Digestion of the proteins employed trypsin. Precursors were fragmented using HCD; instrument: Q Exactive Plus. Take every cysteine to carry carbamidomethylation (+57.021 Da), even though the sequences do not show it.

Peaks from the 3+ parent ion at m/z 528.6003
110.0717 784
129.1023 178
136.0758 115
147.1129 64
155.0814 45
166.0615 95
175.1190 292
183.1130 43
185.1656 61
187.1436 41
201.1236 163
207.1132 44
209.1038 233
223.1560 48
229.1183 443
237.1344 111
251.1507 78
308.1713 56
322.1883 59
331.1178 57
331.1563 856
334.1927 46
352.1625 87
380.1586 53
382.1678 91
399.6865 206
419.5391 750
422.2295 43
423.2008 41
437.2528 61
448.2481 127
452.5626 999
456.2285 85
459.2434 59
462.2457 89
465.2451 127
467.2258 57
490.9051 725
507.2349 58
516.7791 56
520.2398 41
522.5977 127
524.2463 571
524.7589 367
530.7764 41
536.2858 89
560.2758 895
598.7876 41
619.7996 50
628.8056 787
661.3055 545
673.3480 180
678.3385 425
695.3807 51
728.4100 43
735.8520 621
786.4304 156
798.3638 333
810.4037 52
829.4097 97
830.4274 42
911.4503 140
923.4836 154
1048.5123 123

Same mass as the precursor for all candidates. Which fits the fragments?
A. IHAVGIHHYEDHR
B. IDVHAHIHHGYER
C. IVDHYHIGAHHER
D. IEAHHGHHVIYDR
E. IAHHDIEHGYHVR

Option B.

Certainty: high, 99%
Assignments: y11^3+ (452.56), y9^2+ (560.28), y5^2+ (331.16), y10^2+ (628.81), imm(H) (110.07), y10^3+ (419.54), y12^3+ (490.91), y12^2+ (735.85), y4 (524.25), y5 (661.31), b2 (229.12), y11^2+ (678.34), y8^2+ (524.76), y6 (798.36), y1 (175.12), HA internal (209.10), y6^2+ (399.69), b6 (673.35), a2 (201.12), b7 (786.43), b8 (923.48), y7 (911.45), precursor-H2O^3+ (522.60), b4 (465.25), y8 (1048.51), imm(Y) (136.08), VH internal (237.13), b8^2+ (462.25), b5 (536.29), DVH internal (352.16), y7^2+ (456.23), HI internal (251.15), a4 (437.25), HAHI internal (459.24), AHI internal (322.19), y3 (467.23), VHA internal (308.17), y10-H2O^2+ (619.80), HI-CO internal (223.16), b9^2+ (530.78), DVHA internal (423.20)